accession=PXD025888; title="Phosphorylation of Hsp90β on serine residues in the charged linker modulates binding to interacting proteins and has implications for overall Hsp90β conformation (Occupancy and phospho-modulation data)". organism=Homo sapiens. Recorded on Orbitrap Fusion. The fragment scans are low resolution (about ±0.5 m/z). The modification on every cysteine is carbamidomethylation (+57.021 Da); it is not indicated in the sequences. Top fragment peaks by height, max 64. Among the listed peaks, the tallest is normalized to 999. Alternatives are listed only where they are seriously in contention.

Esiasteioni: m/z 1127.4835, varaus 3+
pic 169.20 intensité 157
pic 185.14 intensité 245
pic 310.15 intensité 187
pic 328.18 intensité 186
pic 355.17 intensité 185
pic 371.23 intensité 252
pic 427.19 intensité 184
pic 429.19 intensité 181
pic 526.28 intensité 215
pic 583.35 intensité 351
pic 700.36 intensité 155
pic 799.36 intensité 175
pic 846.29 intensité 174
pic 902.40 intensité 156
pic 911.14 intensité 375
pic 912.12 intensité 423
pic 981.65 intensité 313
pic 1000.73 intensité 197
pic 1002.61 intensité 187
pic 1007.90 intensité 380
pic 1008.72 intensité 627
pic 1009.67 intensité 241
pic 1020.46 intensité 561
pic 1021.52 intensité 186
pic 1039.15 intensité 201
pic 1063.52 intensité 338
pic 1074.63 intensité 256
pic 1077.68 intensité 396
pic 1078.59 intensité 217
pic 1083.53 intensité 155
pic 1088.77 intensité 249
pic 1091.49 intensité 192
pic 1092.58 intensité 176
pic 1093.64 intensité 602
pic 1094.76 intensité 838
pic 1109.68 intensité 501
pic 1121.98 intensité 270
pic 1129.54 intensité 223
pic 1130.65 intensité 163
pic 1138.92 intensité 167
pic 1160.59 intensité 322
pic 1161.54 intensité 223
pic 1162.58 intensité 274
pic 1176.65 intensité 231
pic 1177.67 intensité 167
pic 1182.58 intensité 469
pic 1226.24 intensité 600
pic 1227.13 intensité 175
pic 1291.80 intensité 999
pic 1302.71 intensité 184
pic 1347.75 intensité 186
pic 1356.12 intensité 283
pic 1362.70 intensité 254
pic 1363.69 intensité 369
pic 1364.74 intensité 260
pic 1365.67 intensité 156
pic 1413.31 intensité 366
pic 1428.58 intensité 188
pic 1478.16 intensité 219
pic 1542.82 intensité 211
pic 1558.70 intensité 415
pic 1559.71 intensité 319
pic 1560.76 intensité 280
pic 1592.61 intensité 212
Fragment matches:
371.23 → y3 +TDK[+8.0142]
583.35 → y5 +PD
1020.46 → y9
1428.58 → y12 +NQR[+10.0083]
981.65 → y16^2+
1039.15 → y17^2+ +D
1074.63 → y18^2+ +A
1138.92 → y19^2+ +E
1182.58 → y20^2+ +S
1226.24 → y21^2+ +S
1291.80 → y22^2+ +M
1356.12 → y23^2+ +E
1413.31 → y24^2+ +N
1592.61 → y27^2+ +TEE
1094.76 → y28^3+ +P
427.19 → b4
799.36 → b7 +ENE
1002.61 → y9-H2O
169.20 → a2
902.40 → a8
1021.52 → y9 isotope
Proposed peptide: VPTEENEMSSEADMECLNQR[+10.0083]PPENPDTDK[+8.0142]
Reliability: high
Modifications: a heavy SILAC label on R20 and a heavy SILAC label on K29; Formula: C122[13C]12H212N32[15N]6O57S3; Precursor mass error: +1.2 ppm; Bond coverage: 16 of 28; Order not fixed by the main ion series: T3-E4, M14-L17, N18-R20, P21-N24, P25-D26, T27-K29